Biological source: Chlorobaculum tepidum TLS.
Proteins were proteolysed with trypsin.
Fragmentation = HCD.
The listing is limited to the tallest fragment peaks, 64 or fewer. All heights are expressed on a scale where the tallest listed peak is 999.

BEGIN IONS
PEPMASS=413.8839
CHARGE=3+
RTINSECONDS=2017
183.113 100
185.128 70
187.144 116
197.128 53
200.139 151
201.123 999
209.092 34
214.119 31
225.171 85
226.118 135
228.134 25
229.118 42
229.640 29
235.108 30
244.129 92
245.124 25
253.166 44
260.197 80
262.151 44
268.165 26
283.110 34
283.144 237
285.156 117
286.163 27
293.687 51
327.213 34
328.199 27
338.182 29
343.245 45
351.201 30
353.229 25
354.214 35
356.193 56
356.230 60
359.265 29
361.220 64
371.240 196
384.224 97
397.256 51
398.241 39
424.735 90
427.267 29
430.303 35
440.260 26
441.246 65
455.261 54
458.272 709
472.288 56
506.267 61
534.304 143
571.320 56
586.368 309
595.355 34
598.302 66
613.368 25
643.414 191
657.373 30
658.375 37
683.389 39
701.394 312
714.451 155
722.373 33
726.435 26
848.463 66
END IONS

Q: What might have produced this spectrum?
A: DIYFDKPVSR
Posterior probability: 99%

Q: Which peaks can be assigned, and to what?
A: y2 at 262.151, y3 at 361.220, y4 at 458.272, y4++ at 229.640, y5 at 586.368, y5++ at 293.687, y6 at 701.394, y6++ at 351.201, y7 at 848.463, y7++ at 424.735, y8++ at 506.267, b2 at 229.118, y2-NH3 at 245.124, y4-H2O at 440.260, y4-NH3 at 441.246, y6-H2O at 683.389, a2 at 201.123, int(PV) at 197.128, int(DK) at 244.129

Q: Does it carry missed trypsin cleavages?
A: No.